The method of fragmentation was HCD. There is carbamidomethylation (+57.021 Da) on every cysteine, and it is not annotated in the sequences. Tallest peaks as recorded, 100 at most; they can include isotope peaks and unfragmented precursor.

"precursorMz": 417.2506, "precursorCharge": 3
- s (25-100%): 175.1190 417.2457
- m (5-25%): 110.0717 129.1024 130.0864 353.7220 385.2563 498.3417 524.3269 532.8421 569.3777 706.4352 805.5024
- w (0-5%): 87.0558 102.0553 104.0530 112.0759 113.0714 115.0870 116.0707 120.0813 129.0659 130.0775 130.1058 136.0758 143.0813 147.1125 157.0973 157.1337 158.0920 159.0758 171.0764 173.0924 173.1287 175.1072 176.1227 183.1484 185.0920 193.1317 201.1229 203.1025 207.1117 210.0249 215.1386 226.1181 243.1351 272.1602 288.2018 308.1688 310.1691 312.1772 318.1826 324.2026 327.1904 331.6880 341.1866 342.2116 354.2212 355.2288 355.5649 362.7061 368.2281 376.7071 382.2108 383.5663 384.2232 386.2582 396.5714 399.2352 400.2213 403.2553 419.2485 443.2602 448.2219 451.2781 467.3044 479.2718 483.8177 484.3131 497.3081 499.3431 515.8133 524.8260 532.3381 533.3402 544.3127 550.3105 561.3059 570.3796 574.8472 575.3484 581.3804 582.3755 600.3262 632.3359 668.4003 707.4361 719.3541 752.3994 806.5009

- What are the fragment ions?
  - 175.1190: y1
- 288.2018: y2
- 385.2563: y3
- 193.1317: y3(2+)
- 498.3417: y4
- 569.3777: y5
- 706.4352: y6
- 353.7220: y6(2+)
- 805.5024: y7
- 403.2553: y7(2+)
- 467.3044: y8(2+)
- 524.3269: y9(2+)
- 574.8472: y10(2+)
- 383.5663: y10(3+)
- 203.1025: b2
- 544.3127: b5
- 341.1866: b6(2+)
- 752.3994: b7
- 376.7071: b7(2+)
- 158.0920: y1-17
- 368.2281: y3-17
- 515.8133: y9-17(2+)
- 185.0920: b2-18
- 175.1072: a2
- 342.2116: int NKV
- 443.2602: int TNKV
- 479.2718: int NKVH
- 87.0558: Imm-N
- 110.0717: Imm-H
- 176.1227: y1+i
- 354.2212: y6(2+)+i
- 386.2582: y3+i
- 499.3431: y4+i
- 524.8260: y9(2+)+i
- 570.3796: y5+i
- 575.3484: y10(2+)+i
- 707.4361: y6+i
- 806.5009: y7+i

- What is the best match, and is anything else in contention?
  TTNKVHAIPLR (firm, 99%)